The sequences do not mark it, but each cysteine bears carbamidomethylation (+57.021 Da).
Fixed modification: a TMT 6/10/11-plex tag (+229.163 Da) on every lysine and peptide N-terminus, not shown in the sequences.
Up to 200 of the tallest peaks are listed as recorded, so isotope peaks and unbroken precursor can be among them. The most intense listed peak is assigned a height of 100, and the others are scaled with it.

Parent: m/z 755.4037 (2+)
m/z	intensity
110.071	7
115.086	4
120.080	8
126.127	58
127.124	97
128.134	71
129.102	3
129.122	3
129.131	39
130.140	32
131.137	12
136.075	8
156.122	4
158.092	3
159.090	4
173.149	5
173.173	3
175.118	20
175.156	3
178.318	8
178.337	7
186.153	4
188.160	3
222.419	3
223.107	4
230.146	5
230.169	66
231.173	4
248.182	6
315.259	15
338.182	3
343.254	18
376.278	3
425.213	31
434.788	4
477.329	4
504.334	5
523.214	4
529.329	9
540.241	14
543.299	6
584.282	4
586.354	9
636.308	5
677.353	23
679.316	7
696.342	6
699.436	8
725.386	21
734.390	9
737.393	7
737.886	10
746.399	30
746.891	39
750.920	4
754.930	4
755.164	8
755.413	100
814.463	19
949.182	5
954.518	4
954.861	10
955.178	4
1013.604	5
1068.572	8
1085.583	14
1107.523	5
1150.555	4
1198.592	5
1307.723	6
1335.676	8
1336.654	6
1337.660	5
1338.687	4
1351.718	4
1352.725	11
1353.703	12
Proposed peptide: LWGIDRDSYR
Estimated probability: 99%
Alternative assignments: nothing close
Modified residues: only the fixed ones | Elemental formula: C65[13C]4H105N18[15N]O19 | Monoisotopic mass: 1508.7939 Da | Mass error: -0.7 ppm | Explained intensity: 64% | Bond coverage: 9 of 9 | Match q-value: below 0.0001 | Measured neutral mass: 1508.793 Da
Peaks accounted for:
m/z 127.124: reporter
m/z 128.134: reporter
m/z 230.169: cleaved tag
m/z 126.127: reporter
m/z 746.891: p-17^2+
m/z 129.131: reporter
m/z 130.140: reporter
m/z 425.213: y3
m/z 746.399: p-18^2+
m/z 175.118: y1
m/z 814.463: b5
m/z 343.254: b1
m/z 315.259: a1
m/z 1085.583: b7
m/z 540.241: y4
m/z 131.137: reporter
m/z 586.354: b3
m/z 529.329: b2
m/z 699.436: b4
m/z 1068.572: b7-17
m/z 136.075: Imm-Y
m/z 1335.676: b9
m/z 679.316: y5-17
m/z 543.299: b7^2+
m/z 696.342: y5
m/z 231.173: cleaved tag isotope
m/z 159.090: Imm-W
m/z 523.214: y4-17
m/z 584.282: y9^2+
m/z 338.182: y2
m/z 158.092: y1-17

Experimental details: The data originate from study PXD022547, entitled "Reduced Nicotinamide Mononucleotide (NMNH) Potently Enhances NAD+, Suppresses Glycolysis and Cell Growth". The sample was obtained from Homo sapiens. Conditions of this sample: material: cultured cells. Cleavage enzyme: trypsin. Spectra from Orbitrap Fusion Lumos, fragmentation method HCD.